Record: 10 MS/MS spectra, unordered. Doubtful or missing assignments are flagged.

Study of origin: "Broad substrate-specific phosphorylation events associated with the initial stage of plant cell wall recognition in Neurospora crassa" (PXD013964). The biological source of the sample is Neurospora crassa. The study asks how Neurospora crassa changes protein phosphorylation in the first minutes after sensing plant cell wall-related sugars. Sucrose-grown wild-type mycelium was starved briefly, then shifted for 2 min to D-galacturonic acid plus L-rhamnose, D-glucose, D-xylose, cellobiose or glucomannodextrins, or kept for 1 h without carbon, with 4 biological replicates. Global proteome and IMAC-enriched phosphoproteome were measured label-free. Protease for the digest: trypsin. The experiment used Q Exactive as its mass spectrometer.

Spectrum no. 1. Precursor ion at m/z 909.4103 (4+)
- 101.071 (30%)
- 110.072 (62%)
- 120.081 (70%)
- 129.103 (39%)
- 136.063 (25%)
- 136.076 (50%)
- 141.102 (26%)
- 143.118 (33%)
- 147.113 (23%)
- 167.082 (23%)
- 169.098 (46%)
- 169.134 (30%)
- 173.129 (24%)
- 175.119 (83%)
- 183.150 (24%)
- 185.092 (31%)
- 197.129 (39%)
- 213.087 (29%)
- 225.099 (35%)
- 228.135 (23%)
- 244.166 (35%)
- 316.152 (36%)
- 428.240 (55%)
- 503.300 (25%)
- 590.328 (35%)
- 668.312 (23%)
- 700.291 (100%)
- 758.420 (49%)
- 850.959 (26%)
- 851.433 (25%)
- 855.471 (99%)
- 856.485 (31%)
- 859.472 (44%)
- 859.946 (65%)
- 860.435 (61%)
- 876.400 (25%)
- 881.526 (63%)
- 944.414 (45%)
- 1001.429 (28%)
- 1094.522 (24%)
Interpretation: (pyro)-QRTDTDPFGPDDS(ph)LTGSAILGGAQDNSPPASSLQR (confidence 25%); or (pyro)-QRTDTDPFGPDDSLTGSAILGGAQDNS(ph)PPASSLQR (confidence 15%); or (pyro)-QRTDTDPFGPDDSLTGS(ph)AILGGAQDNSPPASSLQR (confidence 15%); or (pyro)-QRTDTDPFGPDDSLT(ph)GSAILGGAQDNSPPASSLQR (confidence 5%); or none of these (confidence 40%)
Too few site-determining ions to place the modification firmly.
Peak annotations under the best match:
175.119: y1+ +R
503.300: y4+ +SLQ
590.328: y5+ +S
758.420: y7+ +PA
855.471: y8+ +P
428.240: y8++
700.291: b6+
944.414: b8+ +PF
1001.429: b9+ +G
228.135: internal LGG
101.071: Q immonium
120.081: F immonium

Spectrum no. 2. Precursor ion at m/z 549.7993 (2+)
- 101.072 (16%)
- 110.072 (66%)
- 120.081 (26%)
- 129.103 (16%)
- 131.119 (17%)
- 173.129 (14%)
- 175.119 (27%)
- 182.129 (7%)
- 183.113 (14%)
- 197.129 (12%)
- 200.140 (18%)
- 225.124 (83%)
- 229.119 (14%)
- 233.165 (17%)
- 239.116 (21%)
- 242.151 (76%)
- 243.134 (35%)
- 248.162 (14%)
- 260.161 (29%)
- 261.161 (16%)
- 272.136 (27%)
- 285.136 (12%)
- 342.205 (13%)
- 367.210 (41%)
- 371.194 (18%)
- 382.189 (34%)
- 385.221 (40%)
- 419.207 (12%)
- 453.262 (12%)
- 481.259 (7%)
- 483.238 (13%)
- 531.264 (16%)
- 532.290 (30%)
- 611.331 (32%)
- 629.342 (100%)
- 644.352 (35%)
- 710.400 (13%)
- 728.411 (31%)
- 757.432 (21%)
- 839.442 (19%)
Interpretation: (ac)-SLQVPFHTK (confidence 99%)
Peak annotations:
248.162: y2+ +TK
385.221: y3+ +H
532.290: y4+ +F
629.342: y5+ +P
728.411: y6+ +V
243.134: b2+ +(ac)-SL
371.194: b3+ +Q
129.103: y1-H2O+
367.210: y3-H2O+
611.331: y5-H2O+
710.400: y6-H2O+
839.442: y7-NH3+
225.124: b2-H2O+
197.129: internal VP
239.116: internal HT
242.151: internal LQ
285.136: internal FH
382.189: internal PFH
481.259: internal VPFH
483.238: internal PFHT
101.072: Q immonium
110.072: H immonium
120.081: F immonium

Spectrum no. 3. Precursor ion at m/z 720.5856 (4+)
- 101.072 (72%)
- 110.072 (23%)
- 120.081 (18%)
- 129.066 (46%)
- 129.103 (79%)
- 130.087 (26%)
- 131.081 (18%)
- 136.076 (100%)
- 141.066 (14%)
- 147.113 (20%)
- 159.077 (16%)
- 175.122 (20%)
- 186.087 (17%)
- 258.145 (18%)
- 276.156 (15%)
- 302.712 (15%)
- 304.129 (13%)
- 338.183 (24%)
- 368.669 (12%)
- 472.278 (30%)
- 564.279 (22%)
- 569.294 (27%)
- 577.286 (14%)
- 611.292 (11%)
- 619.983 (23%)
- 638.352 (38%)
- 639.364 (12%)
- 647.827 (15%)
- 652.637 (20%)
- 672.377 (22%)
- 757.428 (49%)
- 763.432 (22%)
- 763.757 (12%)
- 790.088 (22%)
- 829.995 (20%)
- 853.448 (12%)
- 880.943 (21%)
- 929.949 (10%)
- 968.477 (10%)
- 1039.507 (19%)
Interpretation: GAGTNAASHLYDDDLLKADGSAPS(ph)PVEK (confidence 90%)
Peak annotations:
147.113: y1+ +K
276.156: y2+ +E
472.278: y4+ +PV
368.669: y6++ +PS(ph)
129.066: b2+ +GA
186.087: b3+ +G
129.103: y1-H2O+
130.087: y1-NH3+
258.145: y2-H2O+
638.352: y6-H3PO4+
853.448: y9-H3PO4+
968.477: y10-H3PO4+
1039.507: y11-H3PO4+
101.072: a2+
131.081: internal GT-CO
141.066: internal GT-H2O
159.077: internal GT
338.183: internal SHL
110.072: H immonium
136.076: Y immonium

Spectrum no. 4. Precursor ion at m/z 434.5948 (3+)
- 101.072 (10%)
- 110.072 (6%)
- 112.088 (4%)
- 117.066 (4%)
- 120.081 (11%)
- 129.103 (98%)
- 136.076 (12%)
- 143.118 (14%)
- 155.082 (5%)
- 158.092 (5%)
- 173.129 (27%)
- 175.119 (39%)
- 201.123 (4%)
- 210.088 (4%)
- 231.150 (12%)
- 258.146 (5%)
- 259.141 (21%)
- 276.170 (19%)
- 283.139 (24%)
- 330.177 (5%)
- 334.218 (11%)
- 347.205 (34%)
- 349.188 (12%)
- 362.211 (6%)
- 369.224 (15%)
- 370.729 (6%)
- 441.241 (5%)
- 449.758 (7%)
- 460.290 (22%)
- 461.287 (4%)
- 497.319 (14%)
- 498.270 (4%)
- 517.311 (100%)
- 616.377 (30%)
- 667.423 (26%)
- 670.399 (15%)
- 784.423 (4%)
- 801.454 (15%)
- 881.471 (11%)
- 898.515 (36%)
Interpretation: KFKPGQVGLATR (confidence 99%)
Peak annotations:
175.119: y1+ +R
347.205: y3+ +AT
460.290: y4+ +L
517.311: y5+ +G
616.377: y6+ +V
801.454: y8+ +GQ
898.515: y9+ +P
449.758: y9++
276.170: b2+ +KF
158.092: y1-NH3+
330.177: y3-NH3+
784.423: y8-NH3+
881.471: y9-NH3+
441.241: y9-NH3++
259.141: b2-NH3+
155.082: internal PG
283.139: internal PGQ
101.072: Q immonium
112.088: R-NH3 immonium
120.081: F immonium

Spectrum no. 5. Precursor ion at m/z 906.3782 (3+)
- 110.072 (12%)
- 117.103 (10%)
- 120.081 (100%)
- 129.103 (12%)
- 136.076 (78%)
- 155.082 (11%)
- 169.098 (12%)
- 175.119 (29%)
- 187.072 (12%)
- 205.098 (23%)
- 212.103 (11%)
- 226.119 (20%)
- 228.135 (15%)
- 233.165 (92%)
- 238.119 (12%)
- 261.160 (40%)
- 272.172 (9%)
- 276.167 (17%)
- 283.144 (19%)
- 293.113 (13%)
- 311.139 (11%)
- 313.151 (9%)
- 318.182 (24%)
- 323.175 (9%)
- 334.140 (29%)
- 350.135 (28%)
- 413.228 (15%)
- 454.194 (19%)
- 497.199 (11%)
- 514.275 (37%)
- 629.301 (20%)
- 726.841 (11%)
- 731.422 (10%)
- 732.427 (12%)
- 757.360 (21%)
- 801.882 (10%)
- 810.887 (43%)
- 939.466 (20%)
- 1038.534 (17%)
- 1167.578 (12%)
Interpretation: IFGEYFGS(ph)PASTDEVS(ph)LQDTHTR (confidence 60%); or IFGEYFGSPAS(ph)TDEVS(ph)LQDTHTR (confidence 20%); or IFGEY(ph)FGSPASTDEVS(ph)LQDTHTR (confidence 10%); or IFGEYFGSPAST(ph)DEVS(ph)LQDTHTR (confidence 5%)
Too few site-determining ions to place the modification firmly.
Peak annotations under the best match:
175.119: y1+ +R
276.167: y2+ +T
413.228: y3+ +H
514.275: y4+ +T
629.301: y5+ +D
261.160: b2+ +IF
318.182: b3+ +G
757.360: b6+ +EYF
939.466: y8-H3PO4+
1038.534: y9-H3PO4+
1167.578: y10-H3PO4+
233.165: a2+
169.098: internal PA
187.072: internal GE
205.098: internal FG
283.144: internal YF-CO
293.113: internal EY
311.139: internal YF
334.140: internal FGE
350.135: internal GEY
110.072: H immonium
120.081: F immonium
136.076: Y immonium

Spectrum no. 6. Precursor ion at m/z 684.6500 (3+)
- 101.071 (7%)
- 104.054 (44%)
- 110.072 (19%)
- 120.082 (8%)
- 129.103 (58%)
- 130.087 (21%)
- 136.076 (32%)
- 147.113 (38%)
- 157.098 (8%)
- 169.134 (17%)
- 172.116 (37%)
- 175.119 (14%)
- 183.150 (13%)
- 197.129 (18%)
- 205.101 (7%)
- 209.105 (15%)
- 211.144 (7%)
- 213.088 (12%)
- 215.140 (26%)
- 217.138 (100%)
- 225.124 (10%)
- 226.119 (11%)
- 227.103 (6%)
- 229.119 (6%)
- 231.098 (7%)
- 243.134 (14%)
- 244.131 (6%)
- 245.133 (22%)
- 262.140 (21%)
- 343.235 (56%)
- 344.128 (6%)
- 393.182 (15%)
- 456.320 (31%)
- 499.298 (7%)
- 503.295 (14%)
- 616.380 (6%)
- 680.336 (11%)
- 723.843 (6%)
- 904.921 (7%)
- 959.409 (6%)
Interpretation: MLETMSPEIRDENIMDK (confidence 90%)
Peak annotations:
147.113: y1+ +K
262.140: y2+ +D
393.182: y3+ +M
680.336: y11++
723.843: y12++ +S
245.133: b2+ +ML
129.103: y1-H2O+
130.087: y1-NH3+
244.131: y2-H2O+
217.138: a2+
104.054: M immonium

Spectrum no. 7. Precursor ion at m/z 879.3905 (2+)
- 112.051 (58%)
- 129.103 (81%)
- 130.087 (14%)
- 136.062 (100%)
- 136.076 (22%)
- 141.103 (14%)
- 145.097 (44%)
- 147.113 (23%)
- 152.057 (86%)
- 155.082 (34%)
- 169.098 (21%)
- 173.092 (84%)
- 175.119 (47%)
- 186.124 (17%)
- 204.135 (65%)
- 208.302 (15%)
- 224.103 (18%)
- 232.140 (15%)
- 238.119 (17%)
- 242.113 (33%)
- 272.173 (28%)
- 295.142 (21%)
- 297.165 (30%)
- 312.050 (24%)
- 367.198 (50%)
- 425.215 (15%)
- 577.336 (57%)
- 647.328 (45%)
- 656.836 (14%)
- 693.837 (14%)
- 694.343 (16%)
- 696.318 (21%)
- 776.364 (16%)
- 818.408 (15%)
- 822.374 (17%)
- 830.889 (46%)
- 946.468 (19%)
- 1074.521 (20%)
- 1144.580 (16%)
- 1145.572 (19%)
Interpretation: TATPGSAGAGAGDS(ph)PLYGK (confidence 99%)
Peak annotations:
147.113: y1+ +K
204.135: y2+ +G
367.198: y3+ +Y
577.336: y5+ +PL
173.092: b2+ +TA
129.103: y1-H2O+
130.087: y1-NH3+
186.124: y2-H2O+
818.408: y8-H3PO4+
946.468: y10-H3PO4+
1074.521: y12-H3PO4+
693.837: y16-H3PO4++
155.082: b2-H2O+
145.097: a2+
224.103: internal PGS-H2O
242.113: internal PGS
136.076: Y immonium
694.343: y16-H3PO4++ iso1

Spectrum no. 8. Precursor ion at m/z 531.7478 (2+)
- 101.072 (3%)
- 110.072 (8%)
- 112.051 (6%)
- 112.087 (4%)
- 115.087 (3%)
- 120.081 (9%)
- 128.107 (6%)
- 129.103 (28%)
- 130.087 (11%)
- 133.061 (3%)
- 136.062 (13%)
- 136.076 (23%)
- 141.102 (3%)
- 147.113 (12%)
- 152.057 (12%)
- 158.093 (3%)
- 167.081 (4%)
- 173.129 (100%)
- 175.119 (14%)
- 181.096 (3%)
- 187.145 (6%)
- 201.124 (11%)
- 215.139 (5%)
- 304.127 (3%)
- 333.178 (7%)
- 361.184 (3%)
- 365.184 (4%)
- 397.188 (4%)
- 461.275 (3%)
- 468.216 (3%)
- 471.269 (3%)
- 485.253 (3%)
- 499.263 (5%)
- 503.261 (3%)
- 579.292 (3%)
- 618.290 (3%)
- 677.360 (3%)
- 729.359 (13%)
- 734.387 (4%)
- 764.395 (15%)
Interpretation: SISS(ph)FKADK (confidence 65%); or SIS(ph)SFKADK (confidence 35%)
Too few site-determining ions to place the modification firmly.
Peak annotations under the best match:
147.113: y1+ +K
333.178: y3+ +AD
461.275: y4+ +K
201.124: b2+ +SI
129.103: y1-H2O+
130.087: y1-NH3+
677.360: y6-H3PO4+
764.395: y7-H3PO4+
173.129: a2+
120.081: F immonium

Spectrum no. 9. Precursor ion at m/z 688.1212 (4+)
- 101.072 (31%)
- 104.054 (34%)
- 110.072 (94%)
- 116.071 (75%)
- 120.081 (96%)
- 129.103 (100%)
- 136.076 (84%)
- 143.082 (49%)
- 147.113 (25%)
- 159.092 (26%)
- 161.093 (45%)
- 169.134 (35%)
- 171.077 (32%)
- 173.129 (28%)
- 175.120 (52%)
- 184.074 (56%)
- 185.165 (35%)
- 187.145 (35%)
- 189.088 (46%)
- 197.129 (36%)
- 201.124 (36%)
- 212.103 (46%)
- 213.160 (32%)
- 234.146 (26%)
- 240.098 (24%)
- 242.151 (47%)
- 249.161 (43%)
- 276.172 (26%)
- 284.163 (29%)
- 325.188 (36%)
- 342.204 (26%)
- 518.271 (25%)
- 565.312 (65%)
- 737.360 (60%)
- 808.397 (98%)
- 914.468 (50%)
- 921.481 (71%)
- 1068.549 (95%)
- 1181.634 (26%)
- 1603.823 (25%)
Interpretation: STLQQISIFKPTSHLFLAGDLNYR (confidence 90%)
Peak annotations:
175.120: y1+ +R
565.312: y4+ +LNY
737.360: y6+ +GD
808.397: y7+ +A
921.481: y8+ +L
1068.549: y9+ +F
1181.634: y10+ +L
1603.823: y14+
189.088: b2+ +ST
171.077: b2-H2O+
284.163: b3-H2O+
161.093: a2+
173.129: internal IS-CO
201.124: internal IS
242.151: internal LQ
276.172: internal FK
101.072: Q immonium
110.072: H immonium
120.081: F immonium
136.076: Y immonium

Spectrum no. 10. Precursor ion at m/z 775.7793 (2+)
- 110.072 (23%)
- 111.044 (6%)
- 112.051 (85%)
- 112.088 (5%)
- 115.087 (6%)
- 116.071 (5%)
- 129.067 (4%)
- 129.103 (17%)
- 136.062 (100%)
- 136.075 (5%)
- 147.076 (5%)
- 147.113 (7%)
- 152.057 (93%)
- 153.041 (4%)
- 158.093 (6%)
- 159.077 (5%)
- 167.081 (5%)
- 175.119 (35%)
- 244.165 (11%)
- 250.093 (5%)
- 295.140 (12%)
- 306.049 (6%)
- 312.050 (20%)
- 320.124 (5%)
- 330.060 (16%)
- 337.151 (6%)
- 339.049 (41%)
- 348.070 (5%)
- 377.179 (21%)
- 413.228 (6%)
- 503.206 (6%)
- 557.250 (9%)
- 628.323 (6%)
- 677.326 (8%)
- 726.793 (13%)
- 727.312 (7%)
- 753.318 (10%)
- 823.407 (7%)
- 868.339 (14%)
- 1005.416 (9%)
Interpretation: S(ph)YSQHDNFDSDR (confidence 65%); or SYS(ph)QHDNFDSDR (confidence 30%)
Too few site-determining ions to place the modification firmly.
Peak annotations under the best match:
175.119: y1+ +R
377.179: y3+ +SD
753.318: y6+ +NFD
868.339: y7+ +D
503.206: y8++ +H
158.093: y1-NH3+
320.124: b3-H3PO4+
726.793: p-H3PO4++
110.072: H immonium
112.088: R-NH3 immonium
136.075: Y immonium